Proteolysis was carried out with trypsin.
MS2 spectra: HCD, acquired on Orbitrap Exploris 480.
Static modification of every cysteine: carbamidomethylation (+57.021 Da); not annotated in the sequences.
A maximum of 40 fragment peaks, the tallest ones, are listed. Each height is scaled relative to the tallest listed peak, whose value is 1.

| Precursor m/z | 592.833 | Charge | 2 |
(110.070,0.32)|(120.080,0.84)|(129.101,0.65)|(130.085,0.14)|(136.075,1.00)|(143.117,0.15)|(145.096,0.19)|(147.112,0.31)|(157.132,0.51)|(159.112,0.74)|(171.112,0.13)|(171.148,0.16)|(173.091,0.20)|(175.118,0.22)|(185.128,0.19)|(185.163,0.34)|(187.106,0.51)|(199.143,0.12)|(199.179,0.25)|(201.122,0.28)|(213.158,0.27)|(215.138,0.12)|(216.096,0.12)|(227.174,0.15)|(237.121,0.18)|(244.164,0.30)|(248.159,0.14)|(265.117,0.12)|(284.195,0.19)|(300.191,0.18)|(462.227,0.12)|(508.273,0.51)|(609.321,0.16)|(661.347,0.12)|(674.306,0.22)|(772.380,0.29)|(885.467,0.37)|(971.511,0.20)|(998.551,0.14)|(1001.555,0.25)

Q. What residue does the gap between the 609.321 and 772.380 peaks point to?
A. Delta = 163.059; match: tyrosine (Y) (residue mass 163.063).

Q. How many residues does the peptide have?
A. A total of 10 residues.

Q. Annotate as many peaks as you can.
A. 147.112 y_1 | 248.159 y_2 | 508.273 y_4 | 609.321 y_5 | 772.380 y_6 | 885.467 y_7 | 998.551 y_8 | 187.106 b_2 | 300.191 b_3 | 129.101 y_1-H2O | 130.085 y_1-NH3 | 159.112 a_2 | 136.075 imm(Y)

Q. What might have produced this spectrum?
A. {"SVILYTPYTK": 0.99}

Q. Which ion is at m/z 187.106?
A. What appears at m/z 187.106 is b_2, namely the first 2 residues (SV), charge 1+.

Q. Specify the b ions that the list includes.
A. b2 and b3.